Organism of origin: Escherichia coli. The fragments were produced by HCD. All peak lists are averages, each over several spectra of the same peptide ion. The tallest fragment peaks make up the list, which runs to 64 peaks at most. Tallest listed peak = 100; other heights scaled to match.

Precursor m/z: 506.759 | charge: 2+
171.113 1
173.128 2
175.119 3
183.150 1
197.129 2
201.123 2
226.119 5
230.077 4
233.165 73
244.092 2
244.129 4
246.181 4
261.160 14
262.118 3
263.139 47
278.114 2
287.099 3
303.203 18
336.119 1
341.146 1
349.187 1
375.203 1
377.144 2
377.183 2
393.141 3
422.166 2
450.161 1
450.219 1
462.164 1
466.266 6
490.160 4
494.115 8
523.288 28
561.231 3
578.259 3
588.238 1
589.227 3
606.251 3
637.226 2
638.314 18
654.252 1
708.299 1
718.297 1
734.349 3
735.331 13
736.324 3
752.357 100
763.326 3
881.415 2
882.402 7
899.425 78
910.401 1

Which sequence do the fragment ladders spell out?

Precursor m/z = 506.759, charge = 2+, neutral mass = 1011.503 Da.

For the y series, read from the C-terminus and start from water plus a proton (19.018):
y2 246.181: +227.163 = a gap that may be K + V (this step gives no order)
y3 303.203: +57.022 = G
y4 466.266: +163.063 = Y
y5 523.288: +57.022 = G
y6 638.314: +115.026 = D
y7 752.357: +114.043 = N
y8 899.425: +147.068 = F
Subtracting the last y ion from MH+: 113.09 = L/I

b series, read from the N-terminus, starting from a proton (1.007):
b2 261.160: +260.153 = a gap that may be F + L/I (this step gives no order)
b3 375.203: +114.043 = N

Combined: LFNDGYG[227.163]. These steps give only the mass of each gap. Leu and Ile weigh the same, so both are written L.

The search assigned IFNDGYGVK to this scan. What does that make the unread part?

- VK: calculated 227.163, observed 227.163
Peptide mass: 1011.503 Da (calculated).

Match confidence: firm, 99%
Peak labels: 246.181 y2, 303.203 y3, 466.266 y4, 523.288 y5, 638.314 y6, 752.357 y7, 899.425 y8, 450.219 y8^2, 261.160 b2, 375.203 b3, 734.349 y7-H2O, 735.331 y7-NH3, 881.415 y8-H2O, 882.402 y8-NH3, 233.165 a2, 230.077 int. ND, 262.118 int. FN, 278.114 int. GYG, 287.099 int. NDG, 336.119 int. DGY, 377.144 int. FND, 377.183 int. GYGV, 393.141 int. DGYG, 450.161 int. NDGY, 736.324 y7-NH3+i